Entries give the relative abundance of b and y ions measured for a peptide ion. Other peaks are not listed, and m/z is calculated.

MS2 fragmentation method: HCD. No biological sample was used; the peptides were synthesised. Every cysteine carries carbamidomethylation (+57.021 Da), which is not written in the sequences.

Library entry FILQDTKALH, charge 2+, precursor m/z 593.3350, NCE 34
156.077	759	y1
261.160	999	b2
269.161	160	y2
285.174	20	y5²⁺
340.198	180	y3
374.244	70	b3
406.717	140	y7²⁺
463.259	490	y8²⁺
468.293	110	y4
519.801	70	y9²⁺
569.341	250	y5
617.329	20	b5
684.367	480	y6
718.377	20	b6
812.426	320	y7
846.472	40	b7
917.509	80	b8
925.510	709	y8
1030.593	40	b9

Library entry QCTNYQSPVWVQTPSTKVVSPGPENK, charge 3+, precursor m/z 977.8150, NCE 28
147.113	30	y1
244.129	40	y4²⁺
261.156	170	y2
289.096	430	b2
390.144	140	b3
414.217	100	y8²⁺
487.251	120	y4
504.187	80	b4
544.273	150	y5
578.322	40	y11²⁺
641.325	999	y6
667.250	130	b5
670.364	500	y13²⁺
720.888	180	y14²⁺
728.357	599	y7
784.918	100	y15²⁺
795.309	70	b6
827.426	230	y8
834.452	260	y16²⁺
882.341	60	b7
926.494	160	y9
927.491	470	y17²⁺
977.026	40	y18²⁺
1025.552	889	y19²⁺
1054.589	90	y10
1069.068	689	y20²⁺
1078.462	100	b9
1133.097	270	y21²⁺
1155.637	40	y11
1214.629	200	y22²⁺
1242.669	70	y12
1271.651	100	y23²⁺
1322.174	170	y24²⁺
1339.722	879	y13
1440.769	320	y14
1568.828	230	y15
1667.896	140	y16
1853.976	40	y17

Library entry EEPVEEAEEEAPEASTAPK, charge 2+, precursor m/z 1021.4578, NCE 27
244.166	200	y2
259.092	120	b2
315.203	50	y3
356.145	50	b3
416.250	40	y4
455.214	280	b4
503.282	90	y5
574.320	60	y6
584.256	100	b5
703.362	10	y7
713.299	120	b6
784.336	200	b7
794.355	20	y15²⁺
800.415	709	y8
871.452	420	y9
892.415	999	y17²⁺
913.379	190	b8
1000.495	280	y10
1042.421	90	b9
1129.537	320	y11
1171.464	70	b10
1242.501	90	b11
1258.580	330	y12
1329.617	350	y13
1458.659	220	y14
1587.702	180	y15
1686.771	20	y16
1783.823	30	y17
1798.750	10	b17

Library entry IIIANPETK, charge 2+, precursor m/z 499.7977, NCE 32
147.113	20	y1
227.175	420	b2
248.160	80	y2
340.259	30	b3
386.714	10	y7²⁺
474.256	440	y4
588.299	160	y5
659.336	380	y6
772.420	999	y7
885.504	120	y8

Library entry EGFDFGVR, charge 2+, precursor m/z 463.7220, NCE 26
175.119	200	y1
187.071	60	b2
239.642	10	y4²⁺
274.187	100	y2
331.209	999	y3
334.140	10	b3
370.690	60	y6²⁺
449.167	20	b4
478.277	769	y4
593.304	669	y5
740.373	140	y6
797.394	100	y7

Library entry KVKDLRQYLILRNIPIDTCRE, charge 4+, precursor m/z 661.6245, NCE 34
148.060	278	y1
228.171	101	b2
356.266	25	b3
370.742	25	b6²⁺
445.705	63	y7²⁺
471.293	101	b4
516.303	25	b8²⁺
565.240	253	y4
572.846	25	b9²⁺
585.365	25	b14³⁺
629.388	76	b10²⁺
637.320	25	y10²⁺
680.267	76	y5
693.753	63	b17³⁺
725.069	999	y17³⁺
750.404	76	y12²⁺
763.411	228	y18³⁺
793.351	38	y6
806.109	734	y19³⁺
806.946	38	y13²⁺
839.132	607	y20³⁺
888.477	38	y14²⁺
890.404	114	y7
952.507	38	y15²⁺

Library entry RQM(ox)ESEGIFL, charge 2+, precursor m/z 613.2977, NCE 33
132.102	110	y1
279.170	739	y2
285.167	10	b2
389.163	20	b6²⁺
417.674	50	b7²⁺
432.202	30	b3
561.245	70	b4
648.277	50	b5
777.320	120	b6
834.341	849	b7
947.425	999	b8
1094.494	90	b9